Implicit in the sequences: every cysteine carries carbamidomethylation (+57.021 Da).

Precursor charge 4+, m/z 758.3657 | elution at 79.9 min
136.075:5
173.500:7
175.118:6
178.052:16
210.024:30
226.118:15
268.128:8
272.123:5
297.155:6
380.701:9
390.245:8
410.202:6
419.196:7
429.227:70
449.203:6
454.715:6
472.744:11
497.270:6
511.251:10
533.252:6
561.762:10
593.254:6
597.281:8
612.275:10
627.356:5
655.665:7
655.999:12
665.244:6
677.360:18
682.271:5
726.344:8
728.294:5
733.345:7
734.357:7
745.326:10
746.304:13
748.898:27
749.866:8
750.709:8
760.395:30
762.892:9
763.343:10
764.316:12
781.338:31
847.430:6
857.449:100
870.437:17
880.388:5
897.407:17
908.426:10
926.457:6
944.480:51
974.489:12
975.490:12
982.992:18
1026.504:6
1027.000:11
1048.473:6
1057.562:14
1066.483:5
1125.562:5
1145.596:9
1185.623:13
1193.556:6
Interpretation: TSTYDNVPTSPQSQGNPAGALSPPASDSKR (0.90)
Chemical formula: C126H200N38O49; Calculated mass: 3029.4326 Da; Cleavages seen: 14 of 29; From protein: Rho GTPase-activating protein 25 (Arhgap25, Q8BYW1); Location: 500-529; Organism: Mus musculus; Measured neutral mass: 3029.434 Da; Order taken from the database: T1-N6, P8-T9, P11-Q12, S13-Q14, G15-N16, P17-A18, G19-A20, P24-D27, S28-K29
Fragment ions: 136.075 = immonium Y, 175.118 = y1, 226.118 = int. PQ, 272.123 = b3-18, 297.155 = int. PAGA, 380.701 = y7(2+), 390.245 = y3, 429.227 = y8(2+), 472.744 = y9(2+), 497.270 = int. PAGALS, 511.251 = int. PTSPQ, 612.275 = int. PQSQGN, 655.665 = y20(3+), 655.999 = y20(3+) 13C, 665.244 = b6-17, 677.360 = y14(2+), 682.271 = b6, 750.709 = y23(3+), 760.395 = y7, 762.892 = y16(2+), 764.316 = b7-17, 781.338 = b7, 857.449 = y8, 870.437 = y18(2+), 944.480 = y9, 974.489 = y20-17(2+), 982.992 = y20(2+), 1026.504 = y21(2+), 1027.000 = y21(2+) 13C, 1057.562 = y10, 1125.562 = y23(2+), 1185.623 = y12

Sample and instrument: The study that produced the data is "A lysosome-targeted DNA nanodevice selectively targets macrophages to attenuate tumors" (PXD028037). Species of origin: Mus musculus. Digest: trypsin. Fragmentation was carried out by HCD, with Orbitrap Fusion Lumos as the instrument.